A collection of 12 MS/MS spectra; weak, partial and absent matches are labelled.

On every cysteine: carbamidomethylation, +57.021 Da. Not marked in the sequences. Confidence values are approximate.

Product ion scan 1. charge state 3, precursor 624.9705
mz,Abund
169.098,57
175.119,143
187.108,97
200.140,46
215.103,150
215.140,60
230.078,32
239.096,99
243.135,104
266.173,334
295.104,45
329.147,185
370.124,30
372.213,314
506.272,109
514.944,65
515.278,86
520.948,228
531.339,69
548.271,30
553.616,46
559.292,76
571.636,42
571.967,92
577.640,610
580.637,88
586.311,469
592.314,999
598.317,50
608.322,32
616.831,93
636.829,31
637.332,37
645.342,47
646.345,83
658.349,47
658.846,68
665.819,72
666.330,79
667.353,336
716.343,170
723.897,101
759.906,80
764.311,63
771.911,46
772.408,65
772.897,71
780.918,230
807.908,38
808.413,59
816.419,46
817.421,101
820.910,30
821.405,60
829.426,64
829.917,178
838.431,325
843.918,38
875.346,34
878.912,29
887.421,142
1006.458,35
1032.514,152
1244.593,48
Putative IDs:
  VDNLTYRTS[Phospho]PDSLRR (90%)
  VDNLTYRT[Phospho]SPDSLRR (10%)
Order not shown by the fragments: Y6-S9, P10-D11, S12-R14
Ions assigned (best match): y1 at 175.119, a2 at 187.108, b2 at 215.103, int. LT at 215.140, int. DN at 230.078, y4++ at 266.173, b3 at 329.147, y6++ at 372.213, y4 at 531.339, y13+++ at 553.616, precursor-H3PO4+++ at 592.314, y10-H3PO4++ at 616.831, y10++ at 665.819, y10++ iso1 at 666.330, y11-H3PO4++ at 667.353, y11++ at 716.343, y12-H3PO4++ at 723.897, y13-H3PO4++ at 780.918, y14-H3PO4++ at 838.431, y14-NH3++ at 878.912, y14++ at 887.421, b9-H3PO4 at 1032.514, b11-H3PO4 at 1244.593

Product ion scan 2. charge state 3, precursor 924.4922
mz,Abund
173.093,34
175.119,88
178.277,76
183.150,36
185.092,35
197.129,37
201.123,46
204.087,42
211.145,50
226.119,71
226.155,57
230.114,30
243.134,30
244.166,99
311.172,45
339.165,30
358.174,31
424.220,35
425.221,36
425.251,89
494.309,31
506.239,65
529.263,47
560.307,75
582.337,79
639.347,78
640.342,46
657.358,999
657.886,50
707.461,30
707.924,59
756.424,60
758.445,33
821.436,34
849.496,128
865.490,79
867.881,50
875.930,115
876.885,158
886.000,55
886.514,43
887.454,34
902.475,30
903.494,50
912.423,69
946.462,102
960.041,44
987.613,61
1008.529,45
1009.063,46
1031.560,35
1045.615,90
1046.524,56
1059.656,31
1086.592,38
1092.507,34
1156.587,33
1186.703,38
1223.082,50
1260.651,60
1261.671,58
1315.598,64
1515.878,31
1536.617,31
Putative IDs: unidentified

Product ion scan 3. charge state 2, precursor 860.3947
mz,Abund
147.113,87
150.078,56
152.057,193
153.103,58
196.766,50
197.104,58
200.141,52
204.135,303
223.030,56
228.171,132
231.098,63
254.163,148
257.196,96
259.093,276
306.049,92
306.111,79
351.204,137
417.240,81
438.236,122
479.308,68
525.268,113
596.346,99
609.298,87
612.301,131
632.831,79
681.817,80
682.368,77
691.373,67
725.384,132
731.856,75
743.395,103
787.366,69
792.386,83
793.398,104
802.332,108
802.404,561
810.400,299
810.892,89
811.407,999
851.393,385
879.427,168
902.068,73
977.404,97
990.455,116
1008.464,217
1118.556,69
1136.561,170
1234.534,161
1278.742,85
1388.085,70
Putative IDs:
  EEVKKES[Phospho]PTSSSFGK (98%)
Order not shown by the fragments: K5-E6, P8-T9
Ions assigned: y1 at 147.113, y2 at 204.135, int. VK at 228.171, a2 at 231.098, int. KK at 257.196, b2 at 259.093, y3 at 351.204, y4 at 438.236, y5 at 525.268, b5-H2O at 596.346, y6 at 612.301, y12-H3PO4++ at 632.831, y12++ at 681.817, y13-H3PO4++ at 682.368, b6-H2O at 725.384, b6 at 743.395, y8-H2O at 792.386, y8 at 810.400, precursor-H3PO4++ at 811.407, precursor-H2O++ at 851.393, y9-H3PO4 at 879.427, y9 at 977.404, y10-H3PO4 at 1008.464, y11-H3PO4 at 1136.561, y11 at 1234.534

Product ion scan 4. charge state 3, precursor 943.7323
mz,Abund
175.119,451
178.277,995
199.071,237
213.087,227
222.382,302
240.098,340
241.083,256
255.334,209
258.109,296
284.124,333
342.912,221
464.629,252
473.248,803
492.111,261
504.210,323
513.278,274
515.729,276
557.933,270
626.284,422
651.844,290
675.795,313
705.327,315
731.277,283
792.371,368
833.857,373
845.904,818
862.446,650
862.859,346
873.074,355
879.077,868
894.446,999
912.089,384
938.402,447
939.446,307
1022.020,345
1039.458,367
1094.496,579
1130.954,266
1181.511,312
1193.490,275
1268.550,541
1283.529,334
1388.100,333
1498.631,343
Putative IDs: none found

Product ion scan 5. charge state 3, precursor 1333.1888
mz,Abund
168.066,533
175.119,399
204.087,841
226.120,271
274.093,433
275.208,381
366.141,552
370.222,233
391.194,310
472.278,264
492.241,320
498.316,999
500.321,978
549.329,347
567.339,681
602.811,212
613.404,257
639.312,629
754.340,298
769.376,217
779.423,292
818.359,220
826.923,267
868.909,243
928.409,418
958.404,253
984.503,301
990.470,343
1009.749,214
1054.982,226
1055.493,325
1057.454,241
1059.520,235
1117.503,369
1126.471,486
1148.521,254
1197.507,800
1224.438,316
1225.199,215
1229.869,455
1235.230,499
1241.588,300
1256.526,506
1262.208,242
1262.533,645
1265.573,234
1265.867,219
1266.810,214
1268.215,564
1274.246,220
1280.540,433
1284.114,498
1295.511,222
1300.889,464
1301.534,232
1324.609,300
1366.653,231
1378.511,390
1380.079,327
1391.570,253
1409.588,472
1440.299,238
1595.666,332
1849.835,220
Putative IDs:
  RAAAKS[Phospho]PDLSNQNSDQANEEWET[Phospho]AS[Phospho]ESSDFTSER (90%)
Order not shown by the fragments: R1-A4, S6-L9, S10-D15, Q16-T23, S32-E33
Ions assigned: y1 at 175.119, b4 at 370.222, y3 at 391.194, y4 at 492.241, b5 at 498.316, b6-H3PO4 at 567.339, y5 at 639.312, y6 at 754.340, b15-H3PO4++ at 769.376, b8-H3PO4 at 779.423, b15++ at 818.359, b17-H3PO4++ at 868.909, y8 at 928.409, b9 at 990.470, b20-H3PO4++ at 1054.982, b20-H3PO4++ iso1 at 1055.493, y9 at 1057.454, b10-H2O at 1059.520, y10-H3PO4 at 1126.471, y11-H3PO4 at 1197.507, y10 at 1224.438, y11 at 1295.511, y12-H3PO4 at 1378.511

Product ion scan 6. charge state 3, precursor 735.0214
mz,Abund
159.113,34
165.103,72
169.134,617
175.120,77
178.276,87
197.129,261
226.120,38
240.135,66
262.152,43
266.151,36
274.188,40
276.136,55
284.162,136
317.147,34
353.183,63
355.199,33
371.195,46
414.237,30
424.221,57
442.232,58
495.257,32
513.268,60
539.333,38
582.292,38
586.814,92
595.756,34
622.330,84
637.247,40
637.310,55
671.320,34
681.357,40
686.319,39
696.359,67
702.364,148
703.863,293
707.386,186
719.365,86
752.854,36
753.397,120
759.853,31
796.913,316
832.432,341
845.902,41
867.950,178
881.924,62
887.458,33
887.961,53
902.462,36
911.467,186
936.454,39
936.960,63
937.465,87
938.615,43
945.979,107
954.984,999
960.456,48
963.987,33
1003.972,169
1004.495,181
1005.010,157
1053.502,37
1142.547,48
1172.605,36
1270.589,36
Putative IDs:
  PVSSAASVYAGAGGSGS[Phospho]RISVSR (50%)
  PVSSAASVYAGAGGS[Phospho]GSRISVSR (45%)
Ions assigned (best match): a2 at 169.134, y1 at 175.120, b2 at 197.129, y2 at 262.152, b3-H2O at 266.151, b3 at 284.162, int. SSAA at 317.147, b4-H2O at 353.183, b4 at 371.195, a5 at 414.237, b5-H2O at 424.221, b5 at 442.232, b6-H2O at 495.257, b6 at 513.268, b7-H2O at 582.292, y13-H3PO4++ at 586.814, y14-H3PO4++ at 622.330, y14++ at 671.320, b8-H2O at 681.357, precursor-H3PO4+++ at 702.364, y15-H3PO4++ at 703.863, y15++ at 752.854, y16-H3PO4++ at 753.397, y17-H3PO4++ at 796.913, y18-H3PO4++ at 832.432, y17++ at 845.902, y19-H3PO4++ at 867.950, y20-H3PO4++ at 911.467, y21-H3PO4++ at 954.984, y20++ at 960.456, y21++ at 1003.972, y22++ at 1053.502, y13 at 1270.589

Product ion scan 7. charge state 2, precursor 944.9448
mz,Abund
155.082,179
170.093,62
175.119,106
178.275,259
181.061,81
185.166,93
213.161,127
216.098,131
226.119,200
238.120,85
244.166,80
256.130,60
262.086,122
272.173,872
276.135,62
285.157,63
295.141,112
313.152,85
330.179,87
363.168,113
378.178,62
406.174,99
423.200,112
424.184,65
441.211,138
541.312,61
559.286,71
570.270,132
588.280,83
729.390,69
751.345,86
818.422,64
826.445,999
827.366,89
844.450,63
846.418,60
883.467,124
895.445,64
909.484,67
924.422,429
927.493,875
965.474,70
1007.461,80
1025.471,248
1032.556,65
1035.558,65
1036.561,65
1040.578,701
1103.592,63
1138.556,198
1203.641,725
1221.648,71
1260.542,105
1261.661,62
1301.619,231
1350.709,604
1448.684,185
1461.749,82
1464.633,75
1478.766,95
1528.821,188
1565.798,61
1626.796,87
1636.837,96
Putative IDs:
  GPASQFYITPSTSLS[Phospho]PR (90%)
  GPASQFYITPSTS[Phospho]LSPR (10%)
Order not shown by the fragments: G1-P2, S11-S15
Ions assigned (best match): b2 at 155.082, y1 at 175.119, int. SQ at 216.098, b3 at 226.119, int. PAS-H2O at 238.120, int. PAS at 256.130, y2 at 272.173, int. QF at 276.135, a4 at 285.157, b4-H2O at 295.141, b4 at 313.152, int. SQF at 363.168, b5-H2O at 423.200, b5-NH3 at 424.184, b5 at 441.211, y5-H3PO4 at 541.312, b6-H2O at 570.270, b6 at 588.280, y7-H3PO4 at 729.390, b7 at 751.345, y8-H3PO4 at 826.445, y7 at 827.366, b8-H2O at 846.418, y8 at 924.422, y9-H3PO4 at 927.493, b9 at 965.474, y9-H2O at 1007.461, y9 at 1025.471, y10-H3PO4 at 1040.578, y10 at 1138.556, y11-H3PO4 at 1203.641, y11 at 1301.619, y12-H3PO4 at 1350.709, y12 at 1448.684, y13-H3PO4 at 1478.766, y14-H3PO4 at 1565.798, y15-H3PO4 at 1636.837

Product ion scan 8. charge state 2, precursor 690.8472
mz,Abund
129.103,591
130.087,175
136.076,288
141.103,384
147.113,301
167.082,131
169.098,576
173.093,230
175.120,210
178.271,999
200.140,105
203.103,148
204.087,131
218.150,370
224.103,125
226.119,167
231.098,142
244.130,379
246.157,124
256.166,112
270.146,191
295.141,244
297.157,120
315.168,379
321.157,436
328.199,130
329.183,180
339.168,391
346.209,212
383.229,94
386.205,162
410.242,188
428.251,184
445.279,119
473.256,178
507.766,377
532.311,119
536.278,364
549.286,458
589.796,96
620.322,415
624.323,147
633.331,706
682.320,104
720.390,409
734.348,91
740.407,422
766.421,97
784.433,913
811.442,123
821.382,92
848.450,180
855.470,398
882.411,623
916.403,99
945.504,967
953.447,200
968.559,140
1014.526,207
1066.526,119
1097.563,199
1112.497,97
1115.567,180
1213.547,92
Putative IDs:
  TAAALAPAS[Phospho]LTSAR (75%)
  TAAALAPASLT[Phospho]SAR (20%)
Ions assigned (best match): b2 at 173.093, y1 at 175.120, b3-H2O at 226.119, b3 at 244.130, y2 at 246.157, int. AAL at 256.166, b4-H2O at 297.157, b4 at 315.168, b5-H2O at 410.242, b5 at 428.251, y8-H3PO4 at 784.433, y9-H3PO4 at 855.470, y8 at 882.411, y9 at 953.447, y10-H3PO4 at 968.559, y10 at 1066.526

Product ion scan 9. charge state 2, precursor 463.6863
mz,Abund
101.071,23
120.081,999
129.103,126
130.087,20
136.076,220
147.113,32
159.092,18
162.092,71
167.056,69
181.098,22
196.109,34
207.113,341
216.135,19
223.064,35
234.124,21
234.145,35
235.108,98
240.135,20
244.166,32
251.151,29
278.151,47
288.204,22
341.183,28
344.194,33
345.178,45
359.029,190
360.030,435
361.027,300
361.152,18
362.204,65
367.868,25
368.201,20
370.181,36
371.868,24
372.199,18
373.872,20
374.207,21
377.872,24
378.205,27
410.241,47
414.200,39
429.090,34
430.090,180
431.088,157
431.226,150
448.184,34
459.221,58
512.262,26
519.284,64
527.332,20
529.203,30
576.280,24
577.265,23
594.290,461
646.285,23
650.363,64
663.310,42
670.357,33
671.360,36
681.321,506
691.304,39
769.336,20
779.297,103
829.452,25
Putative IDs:
  FSYS[Phospho]QSK (99%)
Order not shown by the fragments: none
Ions assigned: Imm-Q at 101.071, Imm-F at 120.081, y1-H2O at 129.103, y1-NH3 at 130.087, Imm-Y at 136.076, y1 at 147.113, a2 at 207.113, y2-H2O at 216.135, y2 at 234.145, b2 at 235.108, y3-H2O at 344.194, y3-NH3 at 345.178, y3 at 362.204, a3 at 370.181, y4-H3PO4 at 431.226, y4 at 529.203, y5-H3PO4 at 594.290, y6-H3PO4 at 681.321, y6 at 779.297

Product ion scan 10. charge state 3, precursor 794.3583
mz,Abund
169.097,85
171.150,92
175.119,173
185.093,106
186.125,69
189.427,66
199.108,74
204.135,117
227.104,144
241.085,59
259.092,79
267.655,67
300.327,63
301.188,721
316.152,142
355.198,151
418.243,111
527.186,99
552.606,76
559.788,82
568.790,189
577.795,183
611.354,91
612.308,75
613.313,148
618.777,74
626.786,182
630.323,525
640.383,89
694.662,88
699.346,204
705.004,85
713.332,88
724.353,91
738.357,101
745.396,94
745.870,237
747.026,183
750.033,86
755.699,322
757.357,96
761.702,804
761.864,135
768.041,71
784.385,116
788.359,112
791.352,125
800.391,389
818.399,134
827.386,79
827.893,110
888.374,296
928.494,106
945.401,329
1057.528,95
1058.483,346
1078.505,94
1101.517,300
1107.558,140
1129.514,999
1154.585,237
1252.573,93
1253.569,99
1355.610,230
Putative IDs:
  [Acetyl]-AASDTERDGLAPEKTS[Phospho]PDRDK (98%)
Order not shown by the fragments: A1-A2, S3-D8, P12-E13, K14-S16, P17-D18, R19-K21
Ions assigned: int. AP at 169.097, b2 at 185.093, int. PE-CO at 199.108, int. PE at 227.104, int. PEK at 355.198, y3 at 418.243, y10-H3PO4++ at 577.795, y5-H2O at 612.308, y10++ at 626.786, y5 at 630.323, y6-H3PO4 at 699.346, y13-H2O++ at 738.357, precursor-H3PO4+++ at 761.702, precursor-H2O+++ at 788.359, y7-H3PO4 at 800.391, b16-H3PO4++ at 827.386, b16-H3PO4++ iso1 at 827.893, b8 at 888.374, y8-H3PO4 at 928.494, b9 at 945.401, y9-H3PO4 at 1057.528, b10 at 1058.483, a11 at 1101.517, b11 at 1129.514, y10-H3PO4 at 1154.585, y10 at 1252.573, y10 iso1 at 1253.569, b13 at 1355.610

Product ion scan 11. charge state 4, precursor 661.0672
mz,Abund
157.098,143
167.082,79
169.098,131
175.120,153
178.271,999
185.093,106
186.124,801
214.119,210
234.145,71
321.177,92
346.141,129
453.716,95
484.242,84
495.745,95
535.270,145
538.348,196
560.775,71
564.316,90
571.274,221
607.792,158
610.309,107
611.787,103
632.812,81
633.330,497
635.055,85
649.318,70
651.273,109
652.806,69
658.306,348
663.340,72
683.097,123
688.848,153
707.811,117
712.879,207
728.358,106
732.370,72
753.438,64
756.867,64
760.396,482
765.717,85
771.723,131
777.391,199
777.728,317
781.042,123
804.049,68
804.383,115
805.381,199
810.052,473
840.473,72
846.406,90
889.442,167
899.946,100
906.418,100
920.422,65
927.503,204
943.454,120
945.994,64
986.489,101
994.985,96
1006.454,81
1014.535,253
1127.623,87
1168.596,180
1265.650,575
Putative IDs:
  NVSSAGHGPRSS[Phospho]PAELSSSSQHLLR (80%)
  NVSSAGHGPRS[Phospho]SPAELSSSSQHLLR (15%)
Ions assigned (best match): y1 at 175.120, a2 at 186.124, b2 at 214.119, y4 at 538.348, y10++ at 564.316, y23++++ at 607.792, y13++ at 712.879, y20+++ at 728.358, y6 at 753.438, y22+++ at 781.042, y23+++ at 810.052, y7 at 840.473, y8 at 927.503, y18-H3PO4++ at 945.994, y18++ at 994.985, y9 at 1014.535, y10 at 1127.623

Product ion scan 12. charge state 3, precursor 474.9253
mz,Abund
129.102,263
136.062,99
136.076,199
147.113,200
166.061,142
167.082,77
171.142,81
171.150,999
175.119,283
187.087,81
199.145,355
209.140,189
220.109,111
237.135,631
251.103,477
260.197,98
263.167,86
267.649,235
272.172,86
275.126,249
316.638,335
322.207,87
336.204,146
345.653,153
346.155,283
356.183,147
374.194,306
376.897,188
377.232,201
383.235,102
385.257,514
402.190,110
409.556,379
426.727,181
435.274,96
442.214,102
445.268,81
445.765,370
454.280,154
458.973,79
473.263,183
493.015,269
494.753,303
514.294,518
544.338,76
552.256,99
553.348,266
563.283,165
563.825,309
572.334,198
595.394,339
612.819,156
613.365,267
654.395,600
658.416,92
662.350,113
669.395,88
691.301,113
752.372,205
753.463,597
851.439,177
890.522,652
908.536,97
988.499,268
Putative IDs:
  VVVHHVTVS[Phospho]PLR (99%)
Order not shown by the fragments: T7-V8, P10-L11
Ions assigned: a2 at 171.150, y1 at 175.119, b2 at 199.145, int. VH-CO at 209.140, int. VH at 237.135, int. HH at 275.126, b6++ at 336.204, int. VHH at 374.194, y7-H3PO4++ at 377.232, y3 at 385.257, b4 at 435.274, y8-H3PO4++ at 445.765, y4-H3PO4 at 454.280, int. VVHH at 473.263, y8++ at 494.753, y9-H3PO4++ at 514.294, a5 at 544.338, y4 at 552.256, y5-H3PO4 at 553.348, y9++ at 563.283, y10-H3PO4++ at 563.825, b5 at 572.334, y10++ at 612.819, y11-H3PO4++ at 613.365, y6-H3PO4 at 654.395, y11++ at 662.350, y6 at 752.372, y7-H3PO4 at 753.463, y7 at 851.439, y8-H3PO4 at 890.522, y8 at 988.499

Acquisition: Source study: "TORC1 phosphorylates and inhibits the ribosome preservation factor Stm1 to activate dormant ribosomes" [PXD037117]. The study's record names Saccharomyces cerevisiae and Homo sapiens. Acquisition instrument: Orbitrap Fusion Lumos.